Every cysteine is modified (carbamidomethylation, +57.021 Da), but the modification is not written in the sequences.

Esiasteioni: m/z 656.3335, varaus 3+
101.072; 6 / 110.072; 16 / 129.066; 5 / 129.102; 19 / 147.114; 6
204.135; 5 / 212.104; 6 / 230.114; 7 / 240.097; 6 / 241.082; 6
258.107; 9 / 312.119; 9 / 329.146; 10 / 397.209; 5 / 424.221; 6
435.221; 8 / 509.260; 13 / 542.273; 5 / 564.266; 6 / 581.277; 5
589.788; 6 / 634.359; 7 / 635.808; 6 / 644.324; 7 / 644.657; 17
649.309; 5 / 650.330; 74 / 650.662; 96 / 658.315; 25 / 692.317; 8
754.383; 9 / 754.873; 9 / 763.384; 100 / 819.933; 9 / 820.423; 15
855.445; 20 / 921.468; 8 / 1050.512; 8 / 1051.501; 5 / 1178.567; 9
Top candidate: QEALPLHQETKQESGSGK
Confidence: high, 99%
Close rivals: none in contention
Mods: none
Elemental formula: C82H135N25O31
Theoretical neutral mass: 1965.9756 Da
Precursor error: +1.6 ppm
Matched intensity: 89%
Cleavages seen: 13 of 17
From protein: Kinectin (KTN1, Q86UP2)
Organism: Homo sapiens
Observed mass: 1965.979 Da
Assignments:
| m/z | ion |
|---|---|
| 101.072 | a1 |
| 110.072 | H immonium |
| 129.102 | y1-H2O |
| 147.114 | y1 |
| 204.135 | y2 |
| 230.114 | a2 |
| 240.097 | b2-H2O |
| 241.082 | b2-NH3 |
| 258.107 | b2 |
| 312.119 | b3-NH3 |
| 329.146 | b3 |
| 424.221 | b4-H2O |
| 435.221 | y5 |
| 564.266 | y6 |
| 581.277 | y11-NH3++ |
| 589.788 | y11++ |
| 634.359 | b6-H2O |
| 649.309 | y12-H2O++ |
| 650.330 | prec-H2O+++ |
| 650.662 | prec-NH3+++ |
| 658.315 | y12++ |
| 692.317 | y7 |
| 754.383 | y14-H2O++ |
| 754.873 | y14-NH3++ |
| 763.384 | y14++ |
| 819.933 | y15++ |
| 820.423 | y8 |
| 855.445 | y16++ |
| 921.468 | y9 |
| 1050.512 | y10 |
| 1178.567 | y11 |

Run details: The biological source of the sample is Homo sapiens. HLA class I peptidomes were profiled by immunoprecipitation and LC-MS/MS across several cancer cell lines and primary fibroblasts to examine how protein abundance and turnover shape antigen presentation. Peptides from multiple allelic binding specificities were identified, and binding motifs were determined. Fragmentation type: HCD.